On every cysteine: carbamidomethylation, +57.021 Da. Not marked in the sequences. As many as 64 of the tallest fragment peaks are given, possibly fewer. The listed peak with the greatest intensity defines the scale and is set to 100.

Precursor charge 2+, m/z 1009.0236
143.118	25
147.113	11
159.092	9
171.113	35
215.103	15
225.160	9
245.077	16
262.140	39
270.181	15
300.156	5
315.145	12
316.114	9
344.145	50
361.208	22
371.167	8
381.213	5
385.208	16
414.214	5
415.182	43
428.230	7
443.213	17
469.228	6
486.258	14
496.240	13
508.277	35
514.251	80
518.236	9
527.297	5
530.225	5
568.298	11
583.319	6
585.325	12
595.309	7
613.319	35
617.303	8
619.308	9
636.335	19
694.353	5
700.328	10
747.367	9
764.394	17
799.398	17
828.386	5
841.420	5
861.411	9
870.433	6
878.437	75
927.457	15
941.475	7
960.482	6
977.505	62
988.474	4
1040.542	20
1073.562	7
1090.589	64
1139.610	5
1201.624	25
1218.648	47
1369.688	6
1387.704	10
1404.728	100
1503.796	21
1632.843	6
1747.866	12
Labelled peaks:
147.113,y1 +K
262.140,y2 +D
361.208,y3 +V
508.277,y4 +F
636.335,y5 +Q
764.394,y6 +Q
878.437,y7 +N
977.505,y8 +V
1090.589,y9 +L
1218.648,y10 +Q
1404.728,y11 +W
1503.796,y12 +V
1632.843,y13 +E
1747.866,y14 +D
171.113,b2 +AV
270.181,b3 +V
385.208,b4 +D
514.251,b5 +E
613.319,b6 +V
799.398,b7 +W
927.457,b8 +Q
1040.542,b9 +L
1139.610,b10 +V
619.308,y5-NH3
747.367,y6-NH3
861.411,y7-NH3
960.482,y8-NH3
1073.562,y9-NH3
1201.624,y10-NH3
1387.704,y11-NH3
694.353,y11-NH3++
496.240,b5-H2O
595.309,b6-H2O
143.118,a2
486.258,a5
585.325,a6
215.103,int(VD)
245.077,int(DE)
315.145,int(WQ)
344.145,int(VDE)
371.167,int(NQQ)
414.214,int(VWQ)
428.230,int(WQL)
443.213,int(VVDE)
518.236,int(NQQF)
527.297,int(VWQL)
530.225,int(DEVW)
159.092,W immonium
Suggested sequence: AVVDEVWQLVNQQFVDK (very strong, 99%)
Molecular formula: C92H141N23O28 | From protein: Carboxyl-terminal-processing protease (ctpB, P75023) | Location: 65-81 | Taxon: Synechocystis sp. | Precursor neutral mass: 2016.033 Da

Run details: Sample species: Synechocystis sp. PCC 6803 substr. GT-I. The sample: strain: PCC 6803 substrain GT-I; material: cells; medium: BG-11; setting: turbidostat photobioreactor, artificial day-night light regime, 7% CO2. Proteins were digested with trypsin. Spectra from Q Exactive HF, fragmentation method HCD.